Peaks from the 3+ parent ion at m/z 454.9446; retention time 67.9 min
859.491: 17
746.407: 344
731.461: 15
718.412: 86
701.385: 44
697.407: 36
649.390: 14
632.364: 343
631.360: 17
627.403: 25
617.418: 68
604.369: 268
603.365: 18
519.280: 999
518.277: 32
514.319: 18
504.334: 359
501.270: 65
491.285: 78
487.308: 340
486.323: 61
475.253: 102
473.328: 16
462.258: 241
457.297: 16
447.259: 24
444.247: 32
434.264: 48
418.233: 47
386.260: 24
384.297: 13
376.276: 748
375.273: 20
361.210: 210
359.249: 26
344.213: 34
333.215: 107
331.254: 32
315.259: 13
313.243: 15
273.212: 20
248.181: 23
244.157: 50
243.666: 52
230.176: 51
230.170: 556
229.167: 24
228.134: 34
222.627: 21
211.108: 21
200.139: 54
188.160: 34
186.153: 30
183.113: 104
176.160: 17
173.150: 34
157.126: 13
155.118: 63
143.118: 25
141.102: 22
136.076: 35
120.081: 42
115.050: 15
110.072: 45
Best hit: [+229.1629]-MTGLNLQK[+229.1629]
Estimated confidence: confident
Other contenders: n/a
Modified residues: a TMT 6/10/11-plex tag on the N-terminus and a TMT 6/10/11-plex tag on K8; Mass error: +1.0 ppm; Share of listed intensity explained: 80%; Bond coverage: 7 of 7; Source protein: Small ribosomal subunit protein mS22 (MRPS22, P82650); Position in protein: 82-89; Species: Homo sapiens; Observed mass: 1361.812 Da
Matched peaks:
internal-LN-CO 200.139
internal-LN 228.134
tag ion 230.170
y2-NH3(2+) 244.157
a1 333.215
y1-NH3 359.249
b1 361.210
y1 376.276
a2 434.264
b2-H2O 444.247
b2 462.258
y2-H2O 486.323
y2-NH3 487.308
a3 491.285
b3-H2O 501.270
y2 504.334
b3 519.280
a4 604.369
y3 617.418
b4 632.364
a5 718.412
y4 731.461
b5 746.407
b6 859.491

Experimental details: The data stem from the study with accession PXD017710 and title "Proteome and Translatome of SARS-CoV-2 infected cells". The biological source of the sample is Homo sapiens. Sample details: run type: fraction series; material: cells; fraction: 7. The proteins were cleaved with trypsin. Instrument used: Q Exactive HF. Fragmentation used: HCD.